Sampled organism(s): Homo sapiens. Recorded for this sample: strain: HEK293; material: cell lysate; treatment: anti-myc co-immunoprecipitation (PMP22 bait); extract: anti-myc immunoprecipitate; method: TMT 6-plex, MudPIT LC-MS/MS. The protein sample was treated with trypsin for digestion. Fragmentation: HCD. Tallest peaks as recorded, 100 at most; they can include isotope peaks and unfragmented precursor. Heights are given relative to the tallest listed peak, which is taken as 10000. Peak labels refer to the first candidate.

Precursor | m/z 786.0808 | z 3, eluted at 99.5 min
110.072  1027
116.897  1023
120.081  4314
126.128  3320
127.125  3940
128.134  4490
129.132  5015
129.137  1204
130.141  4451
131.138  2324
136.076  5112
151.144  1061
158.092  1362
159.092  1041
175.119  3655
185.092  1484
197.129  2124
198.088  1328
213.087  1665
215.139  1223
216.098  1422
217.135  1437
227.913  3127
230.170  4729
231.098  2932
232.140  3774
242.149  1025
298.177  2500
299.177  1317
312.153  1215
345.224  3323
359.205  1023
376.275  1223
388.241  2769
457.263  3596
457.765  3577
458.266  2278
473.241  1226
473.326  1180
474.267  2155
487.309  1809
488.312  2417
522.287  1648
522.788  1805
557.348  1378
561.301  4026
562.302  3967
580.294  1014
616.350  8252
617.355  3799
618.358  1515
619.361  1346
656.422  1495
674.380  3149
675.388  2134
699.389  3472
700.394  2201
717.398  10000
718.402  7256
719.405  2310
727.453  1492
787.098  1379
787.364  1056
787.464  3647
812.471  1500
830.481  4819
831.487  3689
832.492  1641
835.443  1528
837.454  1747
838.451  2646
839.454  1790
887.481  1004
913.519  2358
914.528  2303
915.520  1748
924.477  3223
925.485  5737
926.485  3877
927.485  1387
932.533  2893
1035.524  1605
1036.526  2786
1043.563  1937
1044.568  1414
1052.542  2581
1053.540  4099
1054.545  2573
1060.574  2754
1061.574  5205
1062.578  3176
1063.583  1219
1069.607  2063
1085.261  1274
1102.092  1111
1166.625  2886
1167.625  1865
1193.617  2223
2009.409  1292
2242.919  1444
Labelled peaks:
126.128 → reporter
127.125 → reporter
128.134 → reporter
129.132 → reporter
129.137 → reporter
130.141 → reporter
131.138 → reporter
136.076 → imm(Y)
158.092 → y1-NH3
175.119 → y1
197.129 → int. TL-H2O
198.088 → int. QS-H2O
213.087 → int. ET-H2O
215.139 → int. TL
216.098 → int. QS
230.170 → whole tag
231.098 → int. ET
232.140 → y2
242.149 → int. LQ
345.224 → y3
388.241 → b2
474.267 → y4
487.309 → b3
561.301 → y5
616.350 → b4
617.355 → b4 iso1
618.358 → b4 iso2
674.380 → y6
675.388 → y6 iso1
699.389 → b5-H2O
700.394 → b5-H2O iso1
717.398 → b5
718.402 → b5 iso1
719.405 → b5 iso2
812.471 → b6-H2O
830.481 → b6
831.487 → b6 iso1
832.492 → b6 iso2
837.454 → y7
913.519 → b7-H2O
914.528 → b7-H2O iso1
924.477 → y8
1052.542 → y9
1060.574 → b8
Suggested sequence: [+229.1629]-ASVETLTEMLQSYISEIGR
Certainty: 99%
Calculated monoisotopic mass: 2355.2195 Da | Error: +0.5 ppm | Share of listed intensity explained: 54% | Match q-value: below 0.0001 | Residues the ladder does not order: A1-S2, T7-E8, M9-L10